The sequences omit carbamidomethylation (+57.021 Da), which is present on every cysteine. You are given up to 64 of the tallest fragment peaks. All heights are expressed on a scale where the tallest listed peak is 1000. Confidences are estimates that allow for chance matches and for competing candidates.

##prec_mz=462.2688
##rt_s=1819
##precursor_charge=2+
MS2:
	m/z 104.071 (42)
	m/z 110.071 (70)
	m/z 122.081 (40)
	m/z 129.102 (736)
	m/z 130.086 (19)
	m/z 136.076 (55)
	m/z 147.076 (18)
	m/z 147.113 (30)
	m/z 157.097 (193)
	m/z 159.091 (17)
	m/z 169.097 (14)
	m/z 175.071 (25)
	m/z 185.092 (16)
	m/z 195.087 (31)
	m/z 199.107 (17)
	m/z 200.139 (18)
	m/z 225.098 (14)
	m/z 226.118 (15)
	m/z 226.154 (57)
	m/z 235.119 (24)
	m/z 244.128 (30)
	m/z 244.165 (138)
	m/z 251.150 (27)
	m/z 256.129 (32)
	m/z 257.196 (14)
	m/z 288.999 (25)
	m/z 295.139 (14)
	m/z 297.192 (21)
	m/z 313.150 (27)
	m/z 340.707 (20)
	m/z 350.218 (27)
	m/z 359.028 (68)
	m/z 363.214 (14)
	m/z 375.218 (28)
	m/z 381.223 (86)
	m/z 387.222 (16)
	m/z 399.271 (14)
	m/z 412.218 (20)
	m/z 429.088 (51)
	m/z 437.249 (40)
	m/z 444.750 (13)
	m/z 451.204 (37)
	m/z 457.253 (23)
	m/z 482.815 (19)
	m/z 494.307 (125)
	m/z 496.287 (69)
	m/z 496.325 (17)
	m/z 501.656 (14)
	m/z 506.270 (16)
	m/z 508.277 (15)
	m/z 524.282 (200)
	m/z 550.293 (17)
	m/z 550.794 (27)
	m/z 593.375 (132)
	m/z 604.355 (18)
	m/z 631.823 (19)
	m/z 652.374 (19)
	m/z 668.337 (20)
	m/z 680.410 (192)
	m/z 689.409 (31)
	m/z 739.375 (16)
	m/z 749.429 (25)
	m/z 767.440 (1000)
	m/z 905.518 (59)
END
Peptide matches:
- GVSSVIHPK (prob. 99%)
Modified residues: none
Calculated monoisotopic mass: 922.5236 Da
Error: -0.6 ppm
Bonds covered: 7 of 8
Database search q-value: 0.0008
Precursor neutral mass: 922.523 Da
Order not shown by the fragments: G1-V2
Fragment ions:
* 110.071 = imm(H)
* 129.102 = a2
* 130.086 = y1-17
* 147.076 = int SS-28
* 147.113 = y1
* 157.097 = b2
* 175.071 = int SS
* 226.118 = b3-18
* 226.154 = y2-18
* 235.119 = int HP
* 244.128 = b3
* 244.165 = y2
* 251.150 = int IH
* 297.192 = y5^2
* 313.150 = b4-18
* 340.707 = y6^2
* 350.218 = int VIH
* 363.214 = y3-18
* 375.218 = y7-18^2
* 381.223 = y3
* 387.222 = int SSVI
* 412.218 = b5-18
* 437.249 = int SVIH
* 494.307 = y4
* 593.375 = y5
* 680.410 = y6
* 749.429 = y7-18
* 767.440 = y7

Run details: The biological material was derived from Homo sapiens. No protease digestion was performed before the peptides were measured. The instrument in this experiment was Orbitrap Fusion Lumos.